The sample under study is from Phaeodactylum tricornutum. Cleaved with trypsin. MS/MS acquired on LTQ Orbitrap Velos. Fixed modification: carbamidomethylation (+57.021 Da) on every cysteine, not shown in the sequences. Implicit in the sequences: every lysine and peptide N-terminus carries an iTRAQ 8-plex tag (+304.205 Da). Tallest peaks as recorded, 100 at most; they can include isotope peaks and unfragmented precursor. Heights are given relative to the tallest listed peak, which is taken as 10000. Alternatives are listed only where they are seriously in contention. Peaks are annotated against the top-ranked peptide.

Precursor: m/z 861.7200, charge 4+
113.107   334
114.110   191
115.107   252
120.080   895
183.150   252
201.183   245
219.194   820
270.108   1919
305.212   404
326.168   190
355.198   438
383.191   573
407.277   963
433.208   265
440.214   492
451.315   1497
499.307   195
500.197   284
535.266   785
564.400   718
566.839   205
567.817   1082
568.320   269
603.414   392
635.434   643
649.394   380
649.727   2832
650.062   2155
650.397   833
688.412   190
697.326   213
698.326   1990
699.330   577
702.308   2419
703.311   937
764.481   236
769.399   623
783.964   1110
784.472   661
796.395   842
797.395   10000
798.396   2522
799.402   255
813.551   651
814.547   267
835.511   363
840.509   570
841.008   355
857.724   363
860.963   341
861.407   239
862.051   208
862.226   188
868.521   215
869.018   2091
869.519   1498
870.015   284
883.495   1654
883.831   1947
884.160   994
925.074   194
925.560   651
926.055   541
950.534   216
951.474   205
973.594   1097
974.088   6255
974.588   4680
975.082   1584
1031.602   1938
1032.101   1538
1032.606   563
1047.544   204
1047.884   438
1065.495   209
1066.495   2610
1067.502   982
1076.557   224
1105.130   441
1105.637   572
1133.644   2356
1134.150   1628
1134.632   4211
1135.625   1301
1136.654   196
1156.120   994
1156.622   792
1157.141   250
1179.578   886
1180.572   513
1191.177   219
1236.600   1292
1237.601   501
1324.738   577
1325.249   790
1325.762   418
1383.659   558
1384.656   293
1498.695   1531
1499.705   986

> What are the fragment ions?
y(1) +K = 451.315; y(2) +L = 564.400; y(3) +A = 635.434; y(8) = 1133.644; y(11)^2 +GLK = 868.521; y(12)^2 +L = 925.074; y(13)^2 +P = 973.594; y(13)^3 = 649.394; b(2) +DD = 535.266; b(3) +Y = 698.326; b(4) +V = 797.395; b(6) +PG = 951.474; b(7) +D = 1066.495; b(8) +I = 1179.578; b(9) +G = 1236.600; b(10) +F = 1383.659; b(11) +D = 1498.695; b(16)^2 = 1156.120; a(4) = 769.399; internal PGD = 270.108; internal DPL = 326.168; internal PGDI = 383.191; internal DIGF = 433.208; internal PGDIG = 440.214; internal GLK = 603.414; internal PLGLK = 813.551; whole tag = 305.212; tag reporter = 113.107; tag reporter = 114.110; tag reporter = 115.107; b(3) isotope = 699.330; b(4) isotope = 798.396; b(4) 2nd isotope = 799.402; internal PLGLK isotope = 814.547; b(7) isotope = 1067.502; b(16)^2 isotope = 1156.622; b(8) isotope = 1180.572; b(9) isotope = 1237.601; b(10) isotope = 1384.656; b(11) isotope = 1499.705

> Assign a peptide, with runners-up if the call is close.
DDYVPGDIGFDPLGLKPSDAQALK
Conf.: confident, 99%